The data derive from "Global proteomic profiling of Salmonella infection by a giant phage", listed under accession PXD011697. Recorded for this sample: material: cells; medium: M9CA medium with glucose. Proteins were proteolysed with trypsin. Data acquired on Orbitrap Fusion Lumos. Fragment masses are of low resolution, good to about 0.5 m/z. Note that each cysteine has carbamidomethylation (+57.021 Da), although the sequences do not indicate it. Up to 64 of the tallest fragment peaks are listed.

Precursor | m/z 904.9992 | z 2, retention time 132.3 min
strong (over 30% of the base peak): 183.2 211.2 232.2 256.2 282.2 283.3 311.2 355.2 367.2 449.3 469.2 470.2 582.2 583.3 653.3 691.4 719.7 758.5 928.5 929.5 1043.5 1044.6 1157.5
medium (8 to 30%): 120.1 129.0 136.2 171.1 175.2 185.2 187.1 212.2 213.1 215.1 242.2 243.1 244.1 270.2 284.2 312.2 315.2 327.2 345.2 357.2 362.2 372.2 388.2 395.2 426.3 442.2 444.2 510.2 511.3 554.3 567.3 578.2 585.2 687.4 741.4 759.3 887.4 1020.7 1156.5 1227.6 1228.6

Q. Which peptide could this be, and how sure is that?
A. {"[Gln->pyro-Glu]-QFIPLAIDGLAQDVLGR": "99%"}

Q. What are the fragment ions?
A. 120.1 immonium F; 175.2 y1; 215.1 y2-NH3; 232.2 y2; 327.2 y3-H2O; 345.2 y3; 355.2 b3-NH3; 372.2 b3; 426.3 y4-H2O; 444.2 y4; 469.2 b4; 554.3 a5; 582.2 b5; 653.3 b6; 687.4 y6; 719.7 y14²⁺; 741.4 y7-NH3; 758.5 y7; 759.3 y7 isotope; 928.5 y9; 1043.5 y10; 1156.5 y11; 1227.6 y12

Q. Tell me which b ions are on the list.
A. b3, b4, b5 and b6.

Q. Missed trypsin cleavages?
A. The peptide contains none.

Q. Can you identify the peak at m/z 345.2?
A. The signal at m/z 345.2 corresponds to y3, namely the last 3 residues (LGR), charge 1+.

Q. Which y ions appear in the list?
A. y1, y2, y3, y4, y6, y7, y9, y10, y11, y12 and y14.